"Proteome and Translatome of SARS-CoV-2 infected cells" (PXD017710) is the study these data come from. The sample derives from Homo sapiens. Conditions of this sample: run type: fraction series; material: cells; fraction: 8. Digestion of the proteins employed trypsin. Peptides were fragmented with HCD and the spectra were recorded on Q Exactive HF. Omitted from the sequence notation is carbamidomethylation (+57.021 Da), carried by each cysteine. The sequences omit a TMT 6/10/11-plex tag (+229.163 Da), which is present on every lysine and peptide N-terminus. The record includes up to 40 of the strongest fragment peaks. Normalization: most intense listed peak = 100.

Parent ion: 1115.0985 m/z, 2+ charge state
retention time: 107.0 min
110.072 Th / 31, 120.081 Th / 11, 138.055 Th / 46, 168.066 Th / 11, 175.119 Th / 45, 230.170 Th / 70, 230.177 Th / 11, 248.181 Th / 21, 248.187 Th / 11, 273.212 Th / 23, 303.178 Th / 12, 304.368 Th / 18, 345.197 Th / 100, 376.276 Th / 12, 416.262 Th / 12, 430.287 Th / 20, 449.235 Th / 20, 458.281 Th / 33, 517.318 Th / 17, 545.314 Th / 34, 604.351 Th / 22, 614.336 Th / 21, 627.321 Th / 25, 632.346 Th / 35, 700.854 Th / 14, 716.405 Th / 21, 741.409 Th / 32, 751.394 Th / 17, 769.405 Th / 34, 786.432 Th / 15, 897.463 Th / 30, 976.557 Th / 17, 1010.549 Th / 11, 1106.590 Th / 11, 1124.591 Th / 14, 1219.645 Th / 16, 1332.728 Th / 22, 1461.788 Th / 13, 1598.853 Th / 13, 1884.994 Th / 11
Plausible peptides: {"DLSSHQLNEFLAQTLQR": "99%"}
Share of listed intensity explained: 76%
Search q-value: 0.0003
Protein match: Leukotriene A-4 hydrolase (LTA4H, P09960)
Measured neutral mass: 2228.182 Da
Interpreted peaks:
110.072 Th / 31 = immonium H, 120.081 Th / 11 = immonium F, 138.055 Th / 46 = unassigned, 168.066 Th / 11 = unassigned, 175.119 Th / 45 = y1, 230.170 Th / 70 = cleaved tag, 230.177 Th / 11 = unassigned, 248.181 Th / 21 = unassigned, 248.187 Th / 11 = unassigned, 273.212 Th / 23 = unassigned, 303.178 Th / 12 = y2, 304.368 Th / 18 = unassigned, 345.197 Th / 100 = b1, 376.276 Th / 12 = unassigned, 416.262 Th / 12 = y3, 430.287 Th / 20 = a2, 449.235 Th / 20 = unassigned, 458.281 Th / 33 = b2, 517.318 Th / 17 = unassigned, 545.314 Th / 34 = b3, 604.351 Th / 22 = a4, 614.336 Th / 21 = b4-H2O, 627.321 Th / 25 = b9^2, 632.346 Th / 35 = b4, 700.854 Th / 14 = b10^2, 716.405 Th / 21 = y6, 741.409 Th / 32 = a5, 751.394 Th / 17 = b5-H2O, 769.405 Th / 34 = b5, 786.432 Th / 15 = unassigned, 897.463 Th / 30 = b6, 976.557 Th / 17 = y8, 1010.549 Th / 11 = b7, 1106.590 Th / 11 = precursor-NH3^2, 1124.591 Th / 14 = b8, 1219.645 Th / 16 = y10, 1332.728 Th / 22 = y11, 1461.788 Th / 13 = unassigned, 1598.853 Th / 13 = unassigned, 1884.994 Th / 11 = y16